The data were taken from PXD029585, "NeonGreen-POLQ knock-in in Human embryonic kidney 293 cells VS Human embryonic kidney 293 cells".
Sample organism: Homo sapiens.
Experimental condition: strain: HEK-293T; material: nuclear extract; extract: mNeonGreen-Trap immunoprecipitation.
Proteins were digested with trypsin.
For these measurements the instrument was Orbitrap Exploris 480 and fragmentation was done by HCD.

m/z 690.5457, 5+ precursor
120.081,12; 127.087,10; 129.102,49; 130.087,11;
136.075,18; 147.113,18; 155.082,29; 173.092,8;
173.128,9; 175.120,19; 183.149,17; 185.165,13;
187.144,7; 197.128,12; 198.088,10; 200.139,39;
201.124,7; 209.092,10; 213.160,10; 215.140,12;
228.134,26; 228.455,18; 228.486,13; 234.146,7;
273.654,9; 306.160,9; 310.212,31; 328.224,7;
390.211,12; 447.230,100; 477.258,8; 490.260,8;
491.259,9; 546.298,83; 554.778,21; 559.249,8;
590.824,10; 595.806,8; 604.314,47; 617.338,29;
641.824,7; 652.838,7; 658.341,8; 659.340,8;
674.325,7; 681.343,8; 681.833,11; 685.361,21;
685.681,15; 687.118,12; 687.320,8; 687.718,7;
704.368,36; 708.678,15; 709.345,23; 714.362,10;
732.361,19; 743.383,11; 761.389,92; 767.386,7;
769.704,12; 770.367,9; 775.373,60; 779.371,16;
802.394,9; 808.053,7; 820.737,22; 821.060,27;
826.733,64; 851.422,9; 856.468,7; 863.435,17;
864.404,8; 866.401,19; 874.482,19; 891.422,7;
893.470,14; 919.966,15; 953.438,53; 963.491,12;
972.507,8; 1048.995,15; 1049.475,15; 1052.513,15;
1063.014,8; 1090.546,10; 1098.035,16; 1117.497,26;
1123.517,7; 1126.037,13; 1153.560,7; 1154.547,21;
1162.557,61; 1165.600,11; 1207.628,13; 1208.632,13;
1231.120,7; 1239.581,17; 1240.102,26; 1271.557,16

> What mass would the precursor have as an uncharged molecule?
M = (m/z − 1.00728) × 5 = 3447.692 Da.

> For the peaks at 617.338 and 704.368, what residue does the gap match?
The residue matching the gap of 87.030 is serine (S), residue mass 87.032.

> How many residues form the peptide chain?
32 residues in total.

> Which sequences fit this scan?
{"NLSYHVHKEVPGADRYQEAEPGPLGSAVGSQR": "very strong"}

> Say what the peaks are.
| m/z | ion |
|---|---|
| 175.12 | y1+ +R |
| 390.21 | y3+ +SQ |
| 447.23 | y4+ +G |
| 546.30 | y5+ +V |
| 273.65 | y5++ |
| 617.34 | y6+ +A |
| 704.37 | y7+ +S |
| 761.39 | y8+ +G |
| 874.48 | y9+ +L |
| 228.13 | b2+ +NL |
| 714.36 | b6+ |
| 851.42 | b7+ +H |
| 490.26 | b8++ +K |
| 554.78 | b9++ +E |
| 1207.63 | b10+ +V |
| 604.31 | b10++ |
| 652.84 | b11++ +P |
| 681.34 | b12++ +G |
| 708.68 | b18+++ |
| 1098.04 | b19++ +A |
| 732.36 | b19+++ |
| 1162.56 | b20++ +E |
| 775.37 | b20+++ |
| 1239.58 | b22++ +PG |
| 826.73 | b22+++ |
| 743.38 | y8-H2O+ |
| 856.47 | y9-H2O+ |
| 477.26 | y10-H2O++ |
| 1090.55 | b9-H2O+ |
| 595.81 | b10-NH3++ |
| 1153.56 | b20-H2O++ |
| 200.14 | a2+ |
| 127.09 | internal PG-CO |
| 155.08 | internal PG |
| 173.13 | internal LS-CO |
| 197.13 | internal VP |
| 201.12 | internal LS |
| 136.08 | imm. Y |
| 1208.63 | b10+ M+1 |

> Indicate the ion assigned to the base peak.
m/z 447.230 = y4+; the last 4 residues (GSQR), charge 1+.